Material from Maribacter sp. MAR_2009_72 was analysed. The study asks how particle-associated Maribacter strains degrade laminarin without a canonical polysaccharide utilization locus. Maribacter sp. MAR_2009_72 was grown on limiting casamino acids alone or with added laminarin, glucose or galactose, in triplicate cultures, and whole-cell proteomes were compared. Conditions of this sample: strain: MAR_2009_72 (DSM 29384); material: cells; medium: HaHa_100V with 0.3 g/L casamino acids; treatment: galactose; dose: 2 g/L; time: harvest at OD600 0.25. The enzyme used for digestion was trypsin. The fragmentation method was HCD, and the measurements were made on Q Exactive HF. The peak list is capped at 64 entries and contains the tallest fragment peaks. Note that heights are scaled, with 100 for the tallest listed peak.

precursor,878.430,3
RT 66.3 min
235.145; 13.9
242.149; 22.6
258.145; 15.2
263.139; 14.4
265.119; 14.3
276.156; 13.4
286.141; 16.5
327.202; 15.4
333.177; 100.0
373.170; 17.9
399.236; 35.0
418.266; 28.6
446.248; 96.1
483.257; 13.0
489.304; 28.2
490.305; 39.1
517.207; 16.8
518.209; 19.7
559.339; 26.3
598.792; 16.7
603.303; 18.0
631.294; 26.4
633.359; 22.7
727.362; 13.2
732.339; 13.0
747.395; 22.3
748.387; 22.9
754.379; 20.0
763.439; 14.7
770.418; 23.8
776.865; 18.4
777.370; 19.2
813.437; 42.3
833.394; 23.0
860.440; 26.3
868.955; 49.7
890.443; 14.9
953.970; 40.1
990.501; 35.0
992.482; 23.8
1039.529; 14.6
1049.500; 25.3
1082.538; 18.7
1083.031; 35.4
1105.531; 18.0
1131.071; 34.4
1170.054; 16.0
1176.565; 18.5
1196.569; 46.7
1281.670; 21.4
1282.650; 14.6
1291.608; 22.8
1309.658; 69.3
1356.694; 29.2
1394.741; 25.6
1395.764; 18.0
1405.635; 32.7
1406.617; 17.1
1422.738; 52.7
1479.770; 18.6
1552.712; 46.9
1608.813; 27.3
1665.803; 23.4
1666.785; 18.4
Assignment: LGDSPSGIGAIIFNDAN(deam)GYHSQTGLK (confidence 99%)
Bond coverage: 14 of 25 | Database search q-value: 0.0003 | Stretches of unproven order: L1-D3, S6-I8, G9-I11, G18-Y19, S21-Q22, T23-K26
Interpreted peaks:
1552.712  y14
953.970  y18(2+)
1083.031  y21(2+)+i
990.501  y9
1131.071  y22(2+)
1405.635  y13
418.266  y4
770.418  y7
1665.803  y15
833.394  y15(2+)
1291.608  y12
633.359  y6
242.149  internal IGA
777.370  y14(2+)+i
1082.538  y21(2+)
1176.565  y11
776.865  y14(2+)
1105.531  y10
373.170  b4
286.141  b3
258.145  a3
727.362  b8
483.257  internal PSGIGA